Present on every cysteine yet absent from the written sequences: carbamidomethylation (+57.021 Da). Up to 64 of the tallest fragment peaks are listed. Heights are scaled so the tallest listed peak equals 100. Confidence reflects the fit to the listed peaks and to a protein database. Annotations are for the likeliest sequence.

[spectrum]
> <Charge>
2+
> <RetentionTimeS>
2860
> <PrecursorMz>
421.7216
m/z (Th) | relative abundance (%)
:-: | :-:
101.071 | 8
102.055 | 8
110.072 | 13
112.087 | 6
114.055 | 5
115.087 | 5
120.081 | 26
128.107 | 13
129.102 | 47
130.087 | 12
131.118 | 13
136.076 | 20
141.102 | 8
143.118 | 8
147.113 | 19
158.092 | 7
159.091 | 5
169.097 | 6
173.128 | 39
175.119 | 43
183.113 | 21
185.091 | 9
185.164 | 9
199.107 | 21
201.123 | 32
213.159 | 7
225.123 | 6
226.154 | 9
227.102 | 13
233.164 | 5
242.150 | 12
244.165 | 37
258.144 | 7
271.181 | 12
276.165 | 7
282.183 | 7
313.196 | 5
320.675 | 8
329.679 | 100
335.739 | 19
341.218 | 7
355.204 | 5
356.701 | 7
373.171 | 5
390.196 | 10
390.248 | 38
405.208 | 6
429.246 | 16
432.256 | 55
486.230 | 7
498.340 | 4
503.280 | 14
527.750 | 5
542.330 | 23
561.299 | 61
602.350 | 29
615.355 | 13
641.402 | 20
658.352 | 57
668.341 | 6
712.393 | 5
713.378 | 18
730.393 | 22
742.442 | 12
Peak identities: [(175.119, "y1 +R"), (432.256, "y4 +GSL"), (561.299, "y5 +E"), (658.352, "y6 +P"), (329.679, "y6^2+"), (114.055, "b1 +(ac)-A"), (185.091, "b2 +A"), (158.092, "y1-NH3"), (320.675, "y6-H2O^2+"), (258.144, "internal GSL"), (102.055, "immonium E"), (112.087, "immonium R-NH3")]
Putative peptide: (ac)-AAPEGSLR
Assignment confidence: near certain
Next best: none
Modifications: acetylation on the N-terminus; Matched intensity: 33%; Bond coverage: 5 of 7; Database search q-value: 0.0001; Protein match: Lipase maturation factor 1 (Lmf1, Q3U3R4); Location: 9-16; Taxon: Mus musculus; Residues whose order the peaks leave open: G5-L7

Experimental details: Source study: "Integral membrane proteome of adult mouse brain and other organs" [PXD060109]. The sample under study is from Mus musculus. Digestion was done with trypsin.